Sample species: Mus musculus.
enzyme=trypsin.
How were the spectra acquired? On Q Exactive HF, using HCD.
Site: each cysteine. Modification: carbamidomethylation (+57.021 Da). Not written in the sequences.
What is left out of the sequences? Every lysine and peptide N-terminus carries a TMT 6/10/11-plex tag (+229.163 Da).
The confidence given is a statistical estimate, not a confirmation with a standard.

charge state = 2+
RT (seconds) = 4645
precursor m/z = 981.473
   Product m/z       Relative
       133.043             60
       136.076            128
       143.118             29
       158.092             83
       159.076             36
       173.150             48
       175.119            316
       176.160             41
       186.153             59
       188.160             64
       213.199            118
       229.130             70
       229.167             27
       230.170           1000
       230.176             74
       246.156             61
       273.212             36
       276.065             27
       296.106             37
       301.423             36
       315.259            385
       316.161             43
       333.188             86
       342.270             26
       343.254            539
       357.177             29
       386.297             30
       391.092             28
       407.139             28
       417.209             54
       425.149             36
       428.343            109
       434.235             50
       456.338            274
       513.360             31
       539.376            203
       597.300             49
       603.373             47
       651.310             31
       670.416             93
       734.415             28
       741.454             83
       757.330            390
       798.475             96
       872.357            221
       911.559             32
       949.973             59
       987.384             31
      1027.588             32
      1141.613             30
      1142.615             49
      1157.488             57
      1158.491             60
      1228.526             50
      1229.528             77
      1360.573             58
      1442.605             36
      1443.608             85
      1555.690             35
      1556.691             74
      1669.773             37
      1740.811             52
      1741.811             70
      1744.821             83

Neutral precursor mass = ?
The calculation (m/z − 1.00728) × 2 returns 1960.931 Da.

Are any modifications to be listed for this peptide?
Yes, list oxidation on M3.

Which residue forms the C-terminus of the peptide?
R (arginine).

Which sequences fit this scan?
* LLM[+15.9949]MAGIDDCYTSAR (prob. 0.95)

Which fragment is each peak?
133.043 C(cam) immonium; 136.076 Y immonium; 158.092 y(1)-NH3; 159.076 SA internal; 175.119 y(1); 229.130 y(2)-NH3; 230.170 tag ion; 246.156 y(2); 276.065 DC internal; 315.259 a(1); 316.161 y(3)-NH3; 333.188 y(3); 343.254 b(1); 357.177 AGID internal; 391.092 DDC internal; 407.139 M[+15.9949]MAG internal; 417.209 y(4)-NH3; 425.149 CYT internal; 428.343 a(2); 434.235 y(4); 456.338 b(2); 539.376 b(3)-CH4SO; 597.300 y(5); 603.373 b(3); 670.416 b(4)-CH4SO; 734.415 b(4); 741.454 b(5)-CH4SO; 757.330 y(6); 798.475 b(6)-CH4SO; 872.357 y(7); 911.559 b(7)-CH4SO; 987.384 y(8); 1141.613 b(9)-CH4SO; 1157.488 y(10); 1158.491 y(10)+i; 1228.526 y(11); 1442.605 y(13)-CH4SO; 1555.690 y(14)-CH4SO

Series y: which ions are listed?
y1, y2, y3, y4, y5, y6, y7, y8, y10 and y11.

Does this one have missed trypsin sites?
Zero.

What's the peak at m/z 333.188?
m/z 333.188 is assigned as y(3), that is, the last 3 residues (SAR), charge 1+.